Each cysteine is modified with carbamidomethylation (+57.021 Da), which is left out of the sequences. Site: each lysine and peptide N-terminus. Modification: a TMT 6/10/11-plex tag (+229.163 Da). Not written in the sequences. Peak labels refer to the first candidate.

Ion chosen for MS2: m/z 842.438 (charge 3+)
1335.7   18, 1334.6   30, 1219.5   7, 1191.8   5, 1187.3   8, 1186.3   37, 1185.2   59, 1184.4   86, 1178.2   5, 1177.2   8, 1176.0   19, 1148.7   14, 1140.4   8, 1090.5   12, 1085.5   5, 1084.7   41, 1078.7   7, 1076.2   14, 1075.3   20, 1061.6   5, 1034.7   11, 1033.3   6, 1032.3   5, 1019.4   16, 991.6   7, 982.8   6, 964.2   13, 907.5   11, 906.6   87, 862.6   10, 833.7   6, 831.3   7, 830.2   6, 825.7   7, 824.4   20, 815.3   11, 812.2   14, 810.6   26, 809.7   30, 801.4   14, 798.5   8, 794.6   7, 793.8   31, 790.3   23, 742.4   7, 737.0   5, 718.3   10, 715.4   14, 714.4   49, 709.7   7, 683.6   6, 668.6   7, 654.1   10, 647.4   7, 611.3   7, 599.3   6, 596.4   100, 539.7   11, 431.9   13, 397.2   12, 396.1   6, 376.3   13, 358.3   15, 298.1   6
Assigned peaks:
y1 376.3
y3 862.6
y3++ 431.9
y4 991.6
y5 1078.7
y6 1191.8
y6++ 596.4
y7++ 654.1
y8++ 718.3
y11++ 906.6
y12++ 964.2
y14++ 1084.7
b1 358.3
b3 599.3
b4 714.4
b5 801.4
b7 1090.5
b8 1219.5
b9 1334.6
y5-NH3 1061.6
b4 iso1 715.4
b9 iso1 1335.7
Proposed peptides:
- QLQDSCEEDLSEKEK, probability 99%
Modifications: only the fixed ones
Calculated monoisotopic mass: 2524.2935 Da
Intensity explained: 44%
Cleavages seen: 11 of 14
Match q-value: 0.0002
Organism: Homo sapiens
Neutral mass: 2524.292 Da
Order taken from the database: L2-Q3, C6-E7, K13-E14

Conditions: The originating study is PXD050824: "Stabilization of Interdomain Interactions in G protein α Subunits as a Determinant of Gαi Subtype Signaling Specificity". This sample is of Homo sapiens origin. Proteins were subjected to digestion with trypsin. The instrument in this experiment was Orbitrap Fusion; ions were fragmented by CID. Fragment masses are of low resolution, good to about 0.5 m/z.